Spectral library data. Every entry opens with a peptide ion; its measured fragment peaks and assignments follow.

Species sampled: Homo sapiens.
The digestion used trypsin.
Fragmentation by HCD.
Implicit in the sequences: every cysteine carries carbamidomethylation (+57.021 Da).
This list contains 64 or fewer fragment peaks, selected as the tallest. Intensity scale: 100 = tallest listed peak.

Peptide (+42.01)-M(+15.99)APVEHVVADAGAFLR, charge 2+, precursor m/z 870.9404
BEGIN PEAKS
110.071/4 immonium H
113.509/2
115.877/2
120.081/4 immonium F
151.316/3
169.134/7
172.056/4
175.119/6 y1+
190.053/23 b1+
199.944/4
202.771/4
261.090/6 b2+
267.109/6 EH internal
268.164/5 APV internal
313.819/4
326.171/22 PVE internal
379.644/4
397.208/5 APVE internal
402.641/4
522.256/5 b5-CH4SO+
578.325/7
634.367/61 y6+
642.839/9 y12++
659.313/9 b6-CH4SO+
695.319/16 a6+
723.309/18 b6+
740.894/57 y14++
741.406/37
749.389/15 y7+
758.386/6 b7-CH4SO+
776.417/25 y15++
820.431/36 y8+
822.403/10
830.436/5
838.940/100 p-CH4SO++
857.467/6
862.433/6 p-NH3++
919.498/79 y9+
921.451/10 b8+
1018.564/49 y10+
1020.565/6
1043.523/7
1155.636/41 y11+
1156.622/10
1266.623/5
1284.673/8 y12+
1285.671/9 y12+ M+1
1376.102/6
END PEAKS
ID confidence: 0.99

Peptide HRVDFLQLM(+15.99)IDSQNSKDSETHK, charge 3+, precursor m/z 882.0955
BEGIN PEAKS
129.102/15 y1-H2O+
147.112/13 y1+
156.076/7
175.118/8
239.113/11 TH internal
261.126/9 LM(+15.99) internal
266.161/12 y2-H2O+
284.170/24 y2+
294.166/10 b2+
303.176/9
384.710/12 b6++
385.218/15 y3+
393.224/8
434.742/18
448.738/100 b7++
456.234/11
505.280/51 b8++
508.262/29 b4+
523.247/8 y9++
546.798/20
553.272/9
578.798/37 b9++
601.292/16 y5+
630.793/16 y11++
635.345/9 b10++
655.328/19 b5+
660.853/13
688.304/9 y12++
692.852/11 b11++
698.311/8 y6-H2O+
708.812/12
716.320/20 y6+
764.336/8
768.412/36 b6+
839.732/8
844.416/9 y7+
854.761/8
855.091/18
860.762/36 p-CH4SO+++
868.483/8
876.092/11 p-H2O+++
896.471/59 b7+
924.392/7
931.445/19 y8+
974.421/9
981.560/16 a8+
1009.553/28 b8+
1045.487/23 y9+
1092.591/10 b9-CH4SO+
1121.495/7
1149.569/7
1156.611/11
1222.551/7
1260.577/18 y11+
1279.555/32
1320.703/16 b11-CH4SO+
1357.603/7 y12-H2O+
1358.581/13 y12-NH3+
1375.602/30 y12+
1384.689/13 b11+
1385.716/7
1416.615/15
1488.676/15 y13+
1489.703/8
END PEAKS
ID confidence: 0.99

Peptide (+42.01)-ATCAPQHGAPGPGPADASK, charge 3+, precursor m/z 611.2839
BEGIN PEAKS
110.071/23 immonium H
127.086/12 PG-CO internal
129.102/18 y1-H2O+
130.086/8 y1-NH3+
133.043/20 immonium C(cam)
141.102/14 AP-CO internal
147.113/15 y1+
153.065/8
155.082/15 PG internal
169.097/38 AP internal
175.119/11
179.081/12
187.108/42 a2+
197.092/30 b2-H2O+
198.124/8 PQ-CO internal
204.080/12 CA-CO internal
213.086/9
215.102/21 b2+
216.134/8 y2-H2O+
226.118/16 PQ internal
232.074/8 CA internal
234.144/21 y2+
266.114/13
266.125/10 QH internal
284.123/12 PAD internal
305.182/16 y3+
323.135/9
341.145/10 GPAD internal
355.161/13 PADA internal
357.122/9 b3-H2O+
363.177/11 y8-NH3++
371.690/30 y8++
405.210/10
420.203/11 y4+
438.198/11 PGPAD internal
448.726/15 y10++
463.241/13
491.236/43 PQHGA internal
534.252/11
563.275/8
581.287/18 y13++
588.298/36 y6+
592.270/17
636.810/8 y14-NH3++
645.318/26 y7+
647.337/18
651.271/8
685.341/9
693.843/22 y15++
722.303/22
729.362/8 y16++
742.372/46 y8+
775.396/15
799.393/45 y9+
809.381/11 y17++
862.426/22
865.367/12 b8+
878.442/8 y10-H2O+
896.446/100 y10+
936.407/12 b9+
967.489/11 y11+
1024.509/22 y12+
1161.561/17 y13+
1162.586/8
END PEAKS
ID confidence: 0.99

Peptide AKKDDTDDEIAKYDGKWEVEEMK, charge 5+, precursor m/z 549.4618
BEGIN PEAKS
200.139/14 b2+
212.103/13
235.144/51
254.113/9
263.139/9
278.153/39 y2+
279.647/8 b5++
325.152/14
326.115/12
343.146/10
360.101/8 DDE internal
385.256/20
389.186/8 y3-H2O+
407.204/19
445.197/9 b8++
492.716/37
494.240/34
509.308/19
509.719/17 b9++
511.708/20
526.190/12
532.714/25
536.238/16 y4+
540.733/9
541.224/17
545.858/10 p-H2O^5
546.058/11 p-NH3^5
546.260/14 p-NH3^5 M+1
546.659/8
558.290/8 b5+
568.276/13 y9++
585.370/13
625.791/11 y10++
635.308/25 y5+
636.333/17
639.269/11
640.276/19
641.303/56
642.296/16
663.348/9
690.260/9
693.853/77
695.651/10 y17+++
707.320/19 y11++
738.333/9
743.391/17
748.439/38
753.355/8
754.362/25
756.335/100
764.346/24 y6+
766.331/9
771.368/8 y12++
771.870/9 y12++ M+1
806.889/8 y13++
807.384/12 y13++ M+1
825.396/15
826.403/15
861.518/21
887.373/45
912.432/10
950.428/35 y7+
984.431/9
1018.437/19 b9+
END PEAKS
ID confidence: 0.99